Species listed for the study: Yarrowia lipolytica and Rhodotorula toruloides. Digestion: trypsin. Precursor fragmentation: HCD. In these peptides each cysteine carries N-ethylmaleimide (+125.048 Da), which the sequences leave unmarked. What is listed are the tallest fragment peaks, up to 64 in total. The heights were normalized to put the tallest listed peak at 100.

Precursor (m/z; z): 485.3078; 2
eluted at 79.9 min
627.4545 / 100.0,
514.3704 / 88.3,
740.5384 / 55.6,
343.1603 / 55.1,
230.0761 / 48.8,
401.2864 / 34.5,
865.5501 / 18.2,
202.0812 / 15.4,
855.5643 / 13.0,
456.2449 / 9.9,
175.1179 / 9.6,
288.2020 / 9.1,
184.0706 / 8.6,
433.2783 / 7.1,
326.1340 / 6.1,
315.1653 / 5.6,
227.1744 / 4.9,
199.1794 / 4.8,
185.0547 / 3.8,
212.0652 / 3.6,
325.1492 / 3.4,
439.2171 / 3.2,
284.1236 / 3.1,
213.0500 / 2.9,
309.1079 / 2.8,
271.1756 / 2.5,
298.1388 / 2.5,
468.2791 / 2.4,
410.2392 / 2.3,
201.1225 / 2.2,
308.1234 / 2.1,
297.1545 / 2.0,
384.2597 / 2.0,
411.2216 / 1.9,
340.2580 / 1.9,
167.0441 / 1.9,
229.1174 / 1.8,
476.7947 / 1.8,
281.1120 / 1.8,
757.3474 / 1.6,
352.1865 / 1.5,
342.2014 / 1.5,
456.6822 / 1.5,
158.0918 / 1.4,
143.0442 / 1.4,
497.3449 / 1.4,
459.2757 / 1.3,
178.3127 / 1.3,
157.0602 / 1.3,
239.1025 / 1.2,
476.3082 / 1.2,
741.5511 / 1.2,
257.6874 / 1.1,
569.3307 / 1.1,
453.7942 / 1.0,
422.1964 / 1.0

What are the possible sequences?
NDLLILLR 99%

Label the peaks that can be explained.
y1-NH3: 158.0918
y1: 175.1179
internal LL-CO: 199.1794
internal DL-CO: 201.1225
a2: 202.0812
b2-H2O: 212.0652
b2-NH3: 213.0500
internal LL: 227.1744
internal DL: 229.1174
b2: 230.0761
y4^2: 257.6874
y2-NH3: 271.1756
y2: 288.2020
a3: 315.1653
b3-H2O: 325.1492
b3-NH3: 326.1340
internal LLI: 340.2580
internal DLL: 342.2014
b3: 343.1603
y3-NH3: 384.2597
y3: 401.2864
b4-NH3: 439.2171
b4: 456.2449
precursor-NH3^2: 476.7947
y4-NH3: 497.3449
y4: 514.3704
b5: 569.3307
y5: 627.4545
y6: 740.5384
y7: 855.5643

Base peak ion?
You are looking at y5 at m/z 627.4545, which corresponds to the last 5 residues (LILLR), charge 1+.

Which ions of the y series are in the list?
y1, y2, y3, y4, y5, y6 and y7.

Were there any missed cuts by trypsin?
Missed cleavages: none.